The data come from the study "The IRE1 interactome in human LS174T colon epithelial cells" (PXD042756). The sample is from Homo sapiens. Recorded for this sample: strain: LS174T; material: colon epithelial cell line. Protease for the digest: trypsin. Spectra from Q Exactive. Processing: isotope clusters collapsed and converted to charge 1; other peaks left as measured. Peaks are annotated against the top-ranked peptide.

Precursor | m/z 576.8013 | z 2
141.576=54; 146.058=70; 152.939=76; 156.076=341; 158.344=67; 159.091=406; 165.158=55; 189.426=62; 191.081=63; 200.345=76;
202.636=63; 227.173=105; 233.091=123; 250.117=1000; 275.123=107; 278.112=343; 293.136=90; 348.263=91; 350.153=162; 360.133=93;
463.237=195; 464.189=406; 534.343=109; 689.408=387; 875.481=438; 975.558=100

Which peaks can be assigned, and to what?
m/z 156.076: y1
m/z 159.091: Imm-W
m/z 227.173: internal-LL
m/z 250.117: a2
m/z 275.123: y2-H2O
m/z 278.112: b2
m/z 293.136: y2
m/z 350.153: y3
m/z 463.237: y4
m/z 464.189: b3
m/z 689.408: y6
m/z 875.481: y7

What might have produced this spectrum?
NYWLLIGHH
Match probability: 0.99

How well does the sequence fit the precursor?
The theoretical value, m/z 576.8011, yields a relative error of +0.4 ppm.

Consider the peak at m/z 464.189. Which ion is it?
The peak at m/z 464.189 comes from b3, that is, the first 3 residues (NYW), charge 1+.